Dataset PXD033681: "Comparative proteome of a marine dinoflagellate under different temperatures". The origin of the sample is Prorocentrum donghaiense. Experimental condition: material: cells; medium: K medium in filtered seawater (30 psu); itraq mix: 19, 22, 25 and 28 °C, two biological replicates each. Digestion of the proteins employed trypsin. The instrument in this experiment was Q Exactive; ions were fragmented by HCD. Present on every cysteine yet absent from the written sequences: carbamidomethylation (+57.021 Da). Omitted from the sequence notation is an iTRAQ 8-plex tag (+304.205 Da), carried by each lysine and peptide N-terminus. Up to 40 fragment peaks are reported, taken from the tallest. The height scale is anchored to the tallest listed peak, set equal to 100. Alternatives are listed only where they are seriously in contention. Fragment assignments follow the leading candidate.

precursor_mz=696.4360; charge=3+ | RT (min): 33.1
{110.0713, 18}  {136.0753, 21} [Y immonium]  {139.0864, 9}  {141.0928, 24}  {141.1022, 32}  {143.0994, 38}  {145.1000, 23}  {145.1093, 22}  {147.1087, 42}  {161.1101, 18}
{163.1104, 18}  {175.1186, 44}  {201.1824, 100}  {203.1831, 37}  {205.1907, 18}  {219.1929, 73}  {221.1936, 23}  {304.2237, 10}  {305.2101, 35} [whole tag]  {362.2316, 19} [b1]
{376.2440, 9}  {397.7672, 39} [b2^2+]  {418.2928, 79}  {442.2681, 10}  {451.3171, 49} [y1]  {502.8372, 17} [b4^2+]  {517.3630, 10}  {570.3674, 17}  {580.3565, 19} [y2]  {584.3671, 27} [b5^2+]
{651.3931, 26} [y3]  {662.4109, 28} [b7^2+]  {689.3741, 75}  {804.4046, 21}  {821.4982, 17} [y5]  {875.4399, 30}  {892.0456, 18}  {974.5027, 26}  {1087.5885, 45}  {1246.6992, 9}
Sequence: GKPLYVGLAEK
Chance of being right: 0.99
Molecular formula: C76[13C]21H163N22[15N]3O24
Theoretical neutral mass: 2086.2918 Da
Explained intensity: 25%
Bonds covered: 9 of 10
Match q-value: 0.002
Order taken from the database: P3-L4